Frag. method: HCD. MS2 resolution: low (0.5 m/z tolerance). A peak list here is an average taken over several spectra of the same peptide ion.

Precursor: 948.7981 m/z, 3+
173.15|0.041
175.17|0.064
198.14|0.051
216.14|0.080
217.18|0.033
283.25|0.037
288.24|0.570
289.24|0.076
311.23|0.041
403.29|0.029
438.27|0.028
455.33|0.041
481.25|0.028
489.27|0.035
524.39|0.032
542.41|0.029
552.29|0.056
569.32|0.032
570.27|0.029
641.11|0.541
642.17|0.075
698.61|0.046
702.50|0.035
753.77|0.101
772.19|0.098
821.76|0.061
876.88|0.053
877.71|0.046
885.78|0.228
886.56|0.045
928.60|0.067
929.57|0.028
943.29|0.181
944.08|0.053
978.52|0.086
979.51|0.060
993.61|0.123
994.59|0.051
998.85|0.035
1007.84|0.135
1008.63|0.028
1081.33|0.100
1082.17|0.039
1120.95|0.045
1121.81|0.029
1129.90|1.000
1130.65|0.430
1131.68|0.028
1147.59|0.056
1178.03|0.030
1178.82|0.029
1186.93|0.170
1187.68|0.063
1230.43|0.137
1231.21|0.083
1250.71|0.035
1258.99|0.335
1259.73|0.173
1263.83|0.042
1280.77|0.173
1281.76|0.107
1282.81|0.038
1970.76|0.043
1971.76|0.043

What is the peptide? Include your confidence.
GASLGSNPFEDQVFDPVRPEAVEDLR (prob. 99%)

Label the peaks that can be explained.
175.17 [y1]; 288.24 [y2]; 403.29 [y3]; 702.50 [y6]; 928.60 [y8]; 1280.77 [y11]; 641.11 [y11^2]; 698.61 [y12^2]; 772.19 [y13^2]; 821.76 [y14^2]; 885.78 [y15^2]; 1081.33 [y18^2]; 1129.90 [y19^2]; 753.77 [y19^3]; 1186.93 [y20^2]; 1230.43 [y21^2]; 1258.99 [y22^2]; 216.14 [b3]; 198.14 [b3-H2O]; 311.23 [b4-H2O]; 455.33 [b6-H2O]; 569.32 [b7-H2O]; 1007.84 [y17^2 or b19^2]; 929.57 [y8+i]; 1281.76 [y11+i]

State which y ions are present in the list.
y1, y2, y3, y6, y8, y11, y12, y13, y14, y15, y18, y19, y20, y21 and y22.

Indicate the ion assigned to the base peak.
The signal at m/z 1129.90 is annotated y19^2: the last 19 residues (PFEDQVFDPVRPEAVEDLR), charge 2+.